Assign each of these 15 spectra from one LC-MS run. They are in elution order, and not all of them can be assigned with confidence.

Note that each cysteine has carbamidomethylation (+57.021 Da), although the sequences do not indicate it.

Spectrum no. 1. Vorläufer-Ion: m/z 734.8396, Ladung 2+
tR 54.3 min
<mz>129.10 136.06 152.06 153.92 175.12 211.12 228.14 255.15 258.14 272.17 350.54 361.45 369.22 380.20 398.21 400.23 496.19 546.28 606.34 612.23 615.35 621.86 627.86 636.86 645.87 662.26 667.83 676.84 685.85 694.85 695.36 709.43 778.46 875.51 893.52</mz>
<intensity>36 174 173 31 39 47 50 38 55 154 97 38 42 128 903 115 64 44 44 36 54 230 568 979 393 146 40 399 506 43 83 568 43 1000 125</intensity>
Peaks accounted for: 175.12 y1 +R, 272.17 y2 +P, 400.23 y3 +Q, 709.43 y6 +PVL, 228.14 b2 +AR, 496.19 b4 +ST(+79.97), 255.15 y2-NH3, 778.46 y7-H3PO4, 875.51 y8-H3PO4, 211.12 b2-NH3, 398.21 b4-H3PO4, 662.26 b6-H3PO4, 685.85 precursor-H3PO4²⁺
Best match: ARST(+79.97)PS(+79.97)PVLQPR [85%]; alternatively ARS(+79.97)TPS(+79.97)PVLQPR [15%]

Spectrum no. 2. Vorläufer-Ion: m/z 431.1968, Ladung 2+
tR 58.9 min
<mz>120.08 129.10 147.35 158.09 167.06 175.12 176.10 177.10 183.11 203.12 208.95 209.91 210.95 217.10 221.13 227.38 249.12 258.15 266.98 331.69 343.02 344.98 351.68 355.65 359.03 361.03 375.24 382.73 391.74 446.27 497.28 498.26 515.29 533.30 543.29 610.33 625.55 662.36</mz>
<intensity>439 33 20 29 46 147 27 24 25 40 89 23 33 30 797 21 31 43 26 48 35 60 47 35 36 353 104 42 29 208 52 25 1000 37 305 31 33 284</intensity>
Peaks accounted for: 175.12 y1 +R, 375.24 y3 +TV, 446.27 y4 +A, 249.12 b2 +TF, 158.09 y1-NH3, 515.29 y5-H3PO4, 258.15 y5-H3PO4²⁺, 662.36 y6-H3PO4, 331.69 y6-H3PO4²⁺, 221.13 a2, 120.08 imm(F)
Best match: TFS(+79.97)ATVR [95%]

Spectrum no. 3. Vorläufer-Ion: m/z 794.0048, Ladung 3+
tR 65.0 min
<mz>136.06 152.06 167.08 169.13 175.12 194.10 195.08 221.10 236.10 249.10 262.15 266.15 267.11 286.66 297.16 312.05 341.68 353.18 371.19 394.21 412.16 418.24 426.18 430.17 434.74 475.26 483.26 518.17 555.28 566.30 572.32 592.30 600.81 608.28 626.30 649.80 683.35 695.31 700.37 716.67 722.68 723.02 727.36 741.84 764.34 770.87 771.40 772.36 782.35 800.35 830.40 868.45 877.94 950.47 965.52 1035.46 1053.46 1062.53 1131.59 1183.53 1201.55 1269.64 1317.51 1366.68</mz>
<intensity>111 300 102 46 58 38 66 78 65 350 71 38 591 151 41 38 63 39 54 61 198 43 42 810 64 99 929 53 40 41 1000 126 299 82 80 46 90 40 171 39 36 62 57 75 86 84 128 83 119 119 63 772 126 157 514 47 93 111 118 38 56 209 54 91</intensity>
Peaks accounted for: 175.12 y1 +R, 262.15 y2 +S, 418.24 y4 +GV, 475.26 y5 +G, 572.32 y6 +P, 286.66 y6²⁺, 700.37 y7 +Q, 771.40 y8 +A, 434.74 y9²⁺ +P, 965.52 y10 +P, 483.26 y10²⁺, 267.11 b2 +EH, 430.17 b3 +Y, 626.30 b5 +PV, 800.35 b7 +SS, 555.28 y6-NH3, 683.35 y7-NH3, 341.68 y7-H2O²⁺, 1131.59 y12-H3PO4, 566.30 y12-H3PO4²⁺, 649.80 y13-H3PO4²⁺, 741.84 y15-H3PO4²⁺, 249.10 b2-H2O, 412.16 b3-H2O, 608.28 b5-H2O, 695.31 b6-H2O, 782.35 b7-H2O, 1053.46 b10-H3PO4, 1317.51 b12-H3PO4, 772.36 a7, 266.15 internal PPA, 297.16 internal PAQ, 371.19 internal PVSS, 394.21 internal PPAQ
Best match: EHYPVSSPSS(+79.97)PS(+79.97)PPAQPGGVSR [95%]; alternatively EHYPVSSPS(+79.97)SPS(+79.97)PPAQPGGVSR [5%]

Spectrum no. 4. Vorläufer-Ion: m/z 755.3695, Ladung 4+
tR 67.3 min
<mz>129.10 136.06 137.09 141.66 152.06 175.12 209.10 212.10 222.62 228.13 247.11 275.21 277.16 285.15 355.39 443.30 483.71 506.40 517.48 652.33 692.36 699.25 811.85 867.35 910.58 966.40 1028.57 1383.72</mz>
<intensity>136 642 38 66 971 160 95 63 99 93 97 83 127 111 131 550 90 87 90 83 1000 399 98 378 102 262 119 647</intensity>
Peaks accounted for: 275.21 y2 +KK, 443.30 y4 +PA, 1028.57 y11, 1383.72 y14 +PEE, 692.36 y14²⁺, 209.10 b2 +HA, 699.25 b6, 867.35 b8 +PA, 966.40 b9 +V, 483.71 b9²⁺, 129.10 y1-H2O, 228.13 internal VQ, 285.15 internal VQG
Best match: HAPS(+79.97)PEPAVQGTGVAGVPEESGDAAAIPAKK [90%]

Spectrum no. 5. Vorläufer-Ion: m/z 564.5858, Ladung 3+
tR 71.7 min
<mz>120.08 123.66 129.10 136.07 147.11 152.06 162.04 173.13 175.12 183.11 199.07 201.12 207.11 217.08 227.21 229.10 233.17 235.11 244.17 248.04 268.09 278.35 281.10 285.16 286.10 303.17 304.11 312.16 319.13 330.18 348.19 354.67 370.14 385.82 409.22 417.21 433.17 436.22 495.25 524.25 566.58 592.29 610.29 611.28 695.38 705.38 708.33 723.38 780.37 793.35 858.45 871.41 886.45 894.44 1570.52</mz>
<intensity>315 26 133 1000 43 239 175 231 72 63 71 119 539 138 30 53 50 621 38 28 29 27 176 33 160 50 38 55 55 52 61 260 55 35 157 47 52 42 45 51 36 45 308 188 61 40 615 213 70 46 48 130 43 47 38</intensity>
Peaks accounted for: 175.12 y1 +R, 409.22 y3 +SF, 524.25 y4 +D, 611.28 y5 +S, 708.33 y6 +P, 354.67 y6²⁺, 871.41 y7 +Y, 610.29 b6-H3PO4, 723.38 b7-H3PO4, 886.45 b8-H3PO4, 348.19 internal AIY, 120.08 imm(F)
Best match: ERPSS(+79.97)AIYPSDSFR [60%]; alternatively ERPS(+79.97)SAIYPSDSFR [40%]

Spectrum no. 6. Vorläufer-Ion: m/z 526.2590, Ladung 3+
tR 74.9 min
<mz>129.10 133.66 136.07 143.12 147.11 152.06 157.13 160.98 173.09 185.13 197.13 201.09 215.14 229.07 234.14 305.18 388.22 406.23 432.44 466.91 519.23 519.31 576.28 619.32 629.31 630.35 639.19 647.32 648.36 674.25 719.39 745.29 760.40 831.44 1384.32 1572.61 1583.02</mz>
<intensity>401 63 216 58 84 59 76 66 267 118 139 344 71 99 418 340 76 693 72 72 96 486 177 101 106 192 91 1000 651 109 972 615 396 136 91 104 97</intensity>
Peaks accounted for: 147.11 y1 +K, 234.14 y2 +S, 305.18 y3 +A, 406.23 y4 +T, 519.31 y5 +I, 648.36 y6 +E, 719.39 y7 +A, 674.25 b6, 745.29 b7 +A, 129.10 y1-H2O, 388.22 y4-H2O, 630.35 y6-H2O, 576.28 b6-H3PO4, 647.32 b7-H3PO4, 760.40 b8-H3PO4, 831.44 b9-H3PO4, 157.13 internal AL-CO, 173.09 internal TA, 185.13 internal AL, 197.13 internal IT-H2O, 201.09 internal AE, 215.14 internal IT
Best match: KTGS(+79.97)YGALAEITASK [65%]; alternatively KT(+79.97)GSYGALAEITASK [30%]

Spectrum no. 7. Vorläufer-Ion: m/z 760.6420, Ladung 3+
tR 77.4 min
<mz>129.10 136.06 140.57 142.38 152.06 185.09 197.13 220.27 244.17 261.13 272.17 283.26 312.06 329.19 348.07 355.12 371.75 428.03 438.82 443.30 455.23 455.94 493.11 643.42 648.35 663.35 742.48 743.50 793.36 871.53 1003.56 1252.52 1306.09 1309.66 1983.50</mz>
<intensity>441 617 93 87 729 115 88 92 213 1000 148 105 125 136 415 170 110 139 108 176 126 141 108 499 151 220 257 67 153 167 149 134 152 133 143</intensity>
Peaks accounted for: 244.17 y2 +PK, 443.30 y4 +AK, 643.42 y6 +SL, 742.48 y7 +V, 371.75 y7²⁺, 871.53 y8 +E, 312.06 b3 +SGS(+79.97), 129.10 y1-H2O
Best match: SGS(+79.97)PSDNS(+79.97)GAEEMEVSLAKPK [35%]; alternatively SGS(+79.97)PS(+79.97)DNSGAEEMEVSLAKPK [30%]; alternatively S(+79.97)GSPSDNS(+79.97)GAEEMEVSLAKPK [10%]; alternatively S(+79.97)GSPS(+79.97)DNSGAEEMEVSLAKPK [5%]

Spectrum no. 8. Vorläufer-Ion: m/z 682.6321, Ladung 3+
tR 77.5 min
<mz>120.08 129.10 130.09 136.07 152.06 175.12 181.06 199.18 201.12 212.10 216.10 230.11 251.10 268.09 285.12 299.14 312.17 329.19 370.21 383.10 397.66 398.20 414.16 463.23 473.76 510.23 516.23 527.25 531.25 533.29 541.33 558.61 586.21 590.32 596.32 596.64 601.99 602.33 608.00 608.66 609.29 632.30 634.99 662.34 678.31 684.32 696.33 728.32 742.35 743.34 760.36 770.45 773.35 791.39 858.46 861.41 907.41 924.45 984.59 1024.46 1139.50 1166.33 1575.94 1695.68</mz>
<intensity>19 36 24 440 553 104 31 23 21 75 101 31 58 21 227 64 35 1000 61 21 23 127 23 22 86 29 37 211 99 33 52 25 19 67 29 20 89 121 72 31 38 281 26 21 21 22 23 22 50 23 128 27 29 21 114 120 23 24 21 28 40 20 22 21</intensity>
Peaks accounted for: 175.12 y1 +R, 329.19 y3 +PG, 531.25 y5 +SD, 632.30 y6 +T, 760.36 y7 +Q, 861.41 y8 +T, 1024.46 y9 +Y, 1139.50 y10 +D, 216.10 b2 +SQ, 383.10 b3 +S(+79.97), 312.17 y3-NH3, 742.35 y7-H2O, 743.34 y7-NH3, 285.12 b3-H3PO4, 398.20 b4-H3PO4, 696.33 b7-H3PO4, 924.45 b9-H3PO4, 201.12 internal SL, 212.10 internal PN, 230.11 internal TQ, 299.14 internal PNS, 527.25 internal PNSLD
Best match: SQS(+79.97)LPNSLDYTQTSDPGR [95%]

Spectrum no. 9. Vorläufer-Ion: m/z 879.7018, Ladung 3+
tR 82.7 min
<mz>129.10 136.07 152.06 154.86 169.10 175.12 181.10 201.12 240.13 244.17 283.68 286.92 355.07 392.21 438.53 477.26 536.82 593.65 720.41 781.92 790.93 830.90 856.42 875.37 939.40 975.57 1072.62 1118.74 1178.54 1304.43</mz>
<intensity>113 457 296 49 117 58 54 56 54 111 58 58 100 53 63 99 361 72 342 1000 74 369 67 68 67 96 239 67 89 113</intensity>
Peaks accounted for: 244.17 y2 +PK, 720.41 y6, 975.57 y9 +AAL, 1072.62 y10 +P, 536.82 y10²⁺, 129.10 y1-H2O, 1304.43 b11-H3PO4, 240.13 internal PAA, 477.26 internal PNHK, 136.07 imm(Y)
Best match: VPS(+79.97)YDS(+79.97)FDSEDYPAALPNHKPK [10%]; alternatively VPS(+79.97)YDSFDS(+79.97)EDYPAALPNHKPK [10%]; alternatively VPS(+79.97)Y(+79.97)DSFDSEDYPAALPNHKPK [10%]; alternatively VPSYDS(+79.97)FDS(+79.97)EDYPAALPNHKPK [10%]

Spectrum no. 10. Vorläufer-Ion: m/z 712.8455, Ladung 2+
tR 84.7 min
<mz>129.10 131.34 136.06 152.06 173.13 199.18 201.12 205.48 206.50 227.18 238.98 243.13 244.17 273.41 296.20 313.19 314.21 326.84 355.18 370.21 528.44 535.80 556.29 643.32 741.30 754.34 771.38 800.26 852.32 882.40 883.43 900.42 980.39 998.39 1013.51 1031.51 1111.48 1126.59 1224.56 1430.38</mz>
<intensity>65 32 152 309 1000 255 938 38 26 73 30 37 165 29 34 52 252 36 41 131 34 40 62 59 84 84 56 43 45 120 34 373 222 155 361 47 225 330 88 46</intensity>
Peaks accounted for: 244.17 y2 +PK, 741.30 y6, 998.39 y8 +EQ, 1111.48 y9 +I, 1224.56 y10 +I, 201.12 b2 +TV, 314.21 b3 +I, 129.10 y1-H2O, 313.19 y3-H3PO4, 370.21 y4-H3PO4, 556.29 y5-H3PO4, 643.32 y6-H3PO4, 771.38 y7-H3PO4, 852.32 y7-NH3, 900.42 y8-H3PO4, 980.39 y8-H2O, 1013.51 y9-H3PO4, 1126.59 y10-H3PO4, 296.20 b3-H2O, 173.13 a2, 199.18 internal II-CO, 227.18 internal II, 243.13 internal IE
Best match: TVIIEQSWGS(+79.97)PK [99%]

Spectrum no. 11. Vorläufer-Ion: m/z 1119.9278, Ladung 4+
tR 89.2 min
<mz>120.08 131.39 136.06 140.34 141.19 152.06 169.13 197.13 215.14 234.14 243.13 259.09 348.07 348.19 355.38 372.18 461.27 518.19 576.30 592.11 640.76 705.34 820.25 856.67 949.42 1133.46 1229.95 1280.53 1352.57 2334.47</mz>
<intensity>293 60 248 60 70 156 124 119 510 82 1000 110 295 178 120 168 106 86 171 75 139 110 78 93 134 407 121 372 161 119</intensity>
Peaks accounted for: 234.14 y2 +SK, 348.19 y3 +N, 461.27 y4 +L, 576.30 y5 +D, 705.34 y6 +E, 243.13 b2 +IE, 372.18 b3 +E, 1133.46 y10-H3PO4, 1280.53 y11-H3PO4, 640.76 y11-H3PO4²⁺, 215.14 a2, 169.13 internal PV-CO, 197.13 internal PV, 259.09 internal EE, 120.08 imm(F)
Best match: IEEPVSMEMDNHMSDKDESCYDNAEAAFS(+79.97)DDEEDLNSK [90%]

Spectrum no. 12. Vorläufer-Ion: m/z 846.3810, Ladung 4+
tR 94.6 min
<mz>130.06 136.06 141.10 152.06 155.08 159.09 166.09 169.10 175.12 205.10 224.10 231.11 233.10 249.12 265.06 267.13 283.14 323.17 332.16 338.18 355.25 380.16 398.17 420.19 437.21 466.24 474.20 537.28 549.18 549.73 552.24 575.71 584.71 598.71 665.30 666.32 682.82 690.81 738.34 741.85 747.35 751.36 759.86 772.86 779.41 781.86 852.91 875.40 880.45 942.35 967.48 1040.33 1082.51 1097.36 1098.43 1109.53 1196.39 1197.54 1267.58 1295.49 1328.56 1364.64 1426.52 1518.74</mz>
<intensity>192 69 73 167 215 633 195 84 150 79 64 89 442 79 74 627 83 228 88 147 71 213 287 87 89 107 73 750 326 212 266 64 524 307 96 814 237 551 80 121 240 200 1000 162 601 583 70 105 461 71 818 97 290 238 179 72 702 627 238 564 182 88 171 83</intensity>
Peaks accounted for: 175.12 y1 +R, 338.18 y2 +Y, 466.24 y3 +Q, 537.28 y4 +A, 666.32 y5 +E, 779.41 y6 +L, 880.45 y7 +T, 967.48 y8 +S, 1082.51 y9 +D, 1267.58 y11 +AN, 1364.64 y12 +P, 682.82 y12²⁺, 759.86 y14²⁺ +PG, 852.91 y15²⁺ +W, 265.06 b2 +S(+79.97)P, 751.36 y14-NH3²⁺, 690.81 b13-H3PO4²⁺, 747.35 b14-H3PO4²⁺, 141.10 internal PA-CO, 155.08 internal PG, 169.10 internal PA, 283.14 internal PAN, 323.17 internal PGPA, 398.17 internal PAND, 437.21 internal PGPAN, 552.24 internal PGPAND, 159.09 imm(W)
Best match: S(+79.97)PTTSPIYHNGQDLSWPGPANDSTLEAQYR [55%]; alternatively SPTTS(+79.97)PIYHNGQDLSWPGPANDSTLEAQYR [35%]

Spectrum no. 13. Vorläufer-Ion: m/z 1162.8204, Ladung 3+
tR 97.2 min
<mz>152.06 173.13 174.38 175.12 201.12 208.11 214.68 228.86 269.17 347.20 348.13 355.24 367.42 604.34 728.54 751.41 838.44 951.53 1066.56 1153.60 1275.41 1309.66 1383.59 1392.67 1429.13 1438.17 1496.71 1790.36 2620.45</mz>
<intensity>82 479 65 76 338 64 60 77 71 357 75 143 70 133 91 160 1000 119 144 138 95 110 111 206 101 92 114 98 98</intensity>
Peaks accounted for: 175.12 y1 +R, 347.20 y3 +AT, 604.34 y6 +SGI, 751.41 y7 +F, 838.44 y8 +S, 951.53 y9 +I, 1066.56 y10 +D, 1153.60 y11 +S, 201.12 b2 +SL, 1383.59 b13, 1496.71 b14 +I, 1309.66 y13-H3PO4, 173.13 a2
Best match: SLTDPSQESHTEAIS(+79.97)DAETS(+79.97)SSDISFSGIATR [10%]; alternatively SLTDPSQESHTEAIS(+79.97)DAETSS(+79.97)SDISFSGIATR [10%]; alternatively SLTDPSQESHTEAISDAET(+79.97)S(+79.97)SSDISFSGIATR [10%]; alternatively SLTDPSQESHTEAISDAET(+79.97)SS(+79.97)SDISFSGIATR [5%]

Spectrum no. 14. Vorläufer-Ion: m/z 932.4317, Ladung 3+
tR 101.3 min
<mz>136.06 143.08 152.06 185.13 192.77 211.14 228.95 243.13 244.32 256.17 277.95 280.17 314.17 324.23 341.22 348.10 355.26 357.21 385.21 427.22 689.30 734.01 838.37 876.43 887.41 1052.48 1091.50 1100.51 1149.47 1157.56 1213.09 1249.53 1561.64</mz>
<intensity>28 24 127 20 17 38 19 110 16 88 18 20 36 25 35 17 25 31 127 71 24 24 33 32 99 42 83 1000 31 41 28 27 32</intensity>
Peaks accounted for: 876.43 y7, 1249.53 y10 +EED, 689.30 y11²⁺ +Q, 143.08 b2 +AA, 256.17 b3 +I, 385.21 b4 +E, 1561.64 y13-H3PO4, 887.41 y15-H3PO4²⁺, 1100.51 y19-H3PO4²⁺, 357.21 a4, 185.13 internal AI, 211.14 internal LP, 243.13 internal IE, 314.17 internal AIE, 427.22 internal ELPS
Best match: AAIELPSLEVLS(+79.97)DQEEDREQCGVK [85%]; alternatively AAIELPS(+79.97)LEVLSDQEEDREQCGVK [5%]

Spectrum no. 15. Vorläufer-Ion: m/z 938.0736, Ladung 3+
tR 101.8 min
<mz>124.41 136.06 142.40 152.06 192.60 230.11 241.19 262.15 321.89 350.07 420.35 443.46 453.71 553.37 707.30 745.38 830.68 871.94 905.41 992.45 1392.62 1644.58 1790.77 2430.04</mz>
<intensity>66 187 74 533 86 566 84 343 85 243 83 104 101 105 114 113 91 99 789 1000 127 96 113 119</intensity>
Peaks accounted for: 262.15 y2 +SR, 707.30 y6, 905.41 y8 +PT, 992.45 y9 +S, 230.11 b2 +TQ
Best match: TQT(+79.97)PQLHFLDTDDEVSPTSWGDSR [50%]; alternatively TQTPQLHFLDT(+79.97)DDEVSPTSWGDSR [5%]

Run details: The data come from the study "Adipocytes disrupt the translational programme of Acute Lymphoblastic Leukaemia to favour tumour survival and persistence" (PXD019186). The material is from Homo sapiens. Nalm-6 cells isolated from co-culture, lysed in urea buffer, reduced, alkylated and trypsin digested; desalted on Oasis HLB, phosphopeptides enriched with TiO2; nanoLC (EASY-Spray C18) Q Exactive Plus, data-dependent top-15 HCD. Sample details: strain: Nalm-6; material: leukaemia cells isolated from co-culture; health: acute lymphoblastic leukaemia; medium: RPMI 1640 with 10% FBS; extract: phosphopeptides (TiO2 enrichment). Digestion protease: trypsin.